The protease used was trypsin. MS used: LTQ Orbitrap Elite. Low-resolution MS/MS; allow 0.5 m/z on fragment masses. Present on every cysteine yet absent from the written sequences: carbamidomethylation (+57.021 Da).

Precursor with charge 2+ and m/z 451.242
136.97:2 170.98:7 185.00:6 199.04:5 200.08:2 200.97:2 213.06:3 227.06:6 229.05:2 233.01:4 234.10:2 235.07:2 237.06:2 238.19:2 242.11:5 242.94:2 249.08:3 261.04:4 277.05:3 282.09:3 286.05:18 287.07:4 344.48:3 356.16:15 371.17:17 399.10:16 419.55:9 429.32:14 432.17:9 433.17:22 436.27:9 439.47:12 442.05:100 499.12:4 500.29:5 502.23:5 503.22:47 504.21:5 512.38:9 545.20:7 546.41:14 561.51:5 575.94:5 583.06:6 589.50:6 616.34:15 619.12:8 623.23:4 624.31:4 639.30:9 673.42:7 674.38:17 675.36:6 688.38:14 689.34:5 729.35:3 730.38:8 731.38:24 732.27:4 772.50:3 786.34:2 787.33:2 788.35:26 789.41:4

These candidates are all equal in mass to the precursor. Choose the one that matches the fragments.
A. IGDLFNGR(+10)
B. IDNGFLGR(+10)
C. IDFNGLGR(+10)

A. b and y ions matched in the spectrum: 11 for A, 6 for B and 5 for C.

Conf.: near certain
Assigned peaks: y1 (185.00); y2 (242.11); y3 (356.16); y4 (503.22); y5 (616.34); y6 (731.38); y7 (788.35); b2 (170.98); b3 (286.05); b4 (399.10); b5 (546.41); a4 (371.17); p-H2O²⁺ (442.05); y4 M+1 (504.21); y6 M+1 (732.27); y7 M+1 (789.41)